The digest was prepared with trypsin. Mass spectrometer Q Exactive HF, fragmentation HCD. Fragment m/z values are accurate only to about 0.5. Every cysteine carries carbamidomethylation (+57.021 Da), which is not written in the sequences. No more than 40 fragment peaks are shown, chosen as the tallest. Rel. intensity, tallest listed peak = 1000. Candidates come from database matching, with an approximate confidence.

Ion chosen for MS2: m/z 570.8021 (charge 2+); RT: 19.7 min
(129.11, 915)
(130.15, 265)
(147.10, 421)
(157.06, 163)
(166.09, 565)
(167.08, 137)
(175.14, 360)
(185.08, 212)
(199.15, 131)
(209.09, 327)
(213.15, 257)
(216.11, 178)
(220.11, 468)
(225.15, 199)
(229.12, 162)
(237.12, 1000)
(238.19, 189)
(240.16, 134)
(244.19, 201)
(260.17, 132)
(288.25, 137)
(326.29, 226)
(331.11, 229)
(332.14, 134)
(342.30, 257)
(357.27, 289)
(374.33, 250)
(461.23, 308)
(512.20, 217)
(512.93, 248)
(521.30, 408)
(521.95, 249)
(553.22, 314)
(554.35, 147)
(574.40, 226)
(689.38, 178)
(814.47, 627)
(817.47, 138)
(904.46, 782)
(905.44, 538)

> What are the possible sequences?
{"VHSQDLSGGLK": "99%"}

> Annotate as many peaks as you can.
147.10 y1 | 260.17 y2 | 374.33 y4 | 461.23 y5 | 574.40 y6 | 689.38 y7 | 817.47 y8 | 904.46 y9 | 521.30 y10++ | 237.12 b2 | 129.11 y1-H2O | 357.27 y4-NH3 | 209.09 a2 | 905.44 y9 M+1

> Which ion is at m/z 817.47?
The peak at m/z 817.47 is the ion y8, which here means the last 8 residues (QDLSGGLK), charge 1+.

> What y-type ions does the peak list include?
y1, y2, y4, y5, y6, y7, y8, y9 and y10.

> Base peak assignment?
At m/z 237.12 the ion is b2, which denotes the first 2 residues (VH), charge 1+.

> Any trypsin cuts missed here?
No, none.